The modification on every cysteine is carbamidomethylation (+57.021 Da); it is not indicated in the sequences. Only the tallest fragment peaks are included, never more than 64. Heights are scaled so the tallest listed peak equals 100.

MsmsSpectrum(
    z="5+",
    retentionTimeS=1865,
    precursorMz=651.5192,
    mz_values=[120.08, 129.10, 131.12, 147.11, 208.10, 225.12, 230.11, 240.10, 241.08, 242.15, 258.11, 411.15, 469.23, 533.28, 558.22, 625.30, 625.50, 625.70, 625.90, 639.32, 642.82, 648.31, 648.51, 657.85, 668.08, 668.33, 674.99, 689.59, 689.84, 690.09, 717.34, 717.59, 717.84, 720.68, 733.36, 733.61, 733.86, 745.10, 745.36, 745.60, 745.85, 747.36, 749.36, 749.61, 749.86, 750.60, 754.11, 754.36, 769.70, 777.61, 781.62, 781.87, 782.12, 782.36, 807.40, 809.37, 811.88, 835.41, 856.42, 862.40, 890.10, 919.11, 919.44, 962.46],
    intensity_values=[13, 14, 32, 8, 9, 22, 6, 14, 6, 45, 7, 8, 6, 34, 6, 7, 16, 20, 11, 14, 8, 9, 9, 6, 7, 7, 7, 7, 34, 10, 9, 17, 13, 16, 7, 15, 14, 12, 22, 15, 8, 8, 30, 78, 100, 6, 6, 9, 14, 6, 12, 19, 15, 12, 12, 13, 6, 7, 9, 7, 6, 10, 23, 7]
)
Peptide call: LQQESTFLFHGNKTEDTPDKKM[+15.9949]EVASEK
Assignment confidence: 99%
Elemental formula: C140H221N37O50S | Calculated monoisotopic mass: 3252.5609 Da | Mass error: -0.4 ppm | Share of listed intensity explained: 33% | Bond coverage: 16 of 27 | Residues whose order the peaks leave open: L1-Q2, Q3-E4, G11-K13, P18-K20, M22-E27
Labelled peaks:
Imm-F	120.08
y_1-H2O	129.10
y_1	147.11
b_2-NH3	225.12
b_2	242.15
y_8++	469.23
y_11++	639.32
y_12-CH4SO++	657.85
y_18+++	674.99
y_12++	689.84
y_19+++	720.68
internal PDKKM[+15.9949]E	745.36
y_13++	747.36
y_20+++	769.70
y_21+++	807.40
y_7	809.37
y_14++	811.88
y_22+++	856.42
y_15++	862.40
y_23+++	890.10
y_24+++	919.11
y_8-H2O	919.44

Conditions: In terms of species, the sample is from Homo sapiens. The digesting enzyme was trypsin. The data were collected using HCD fragmentation.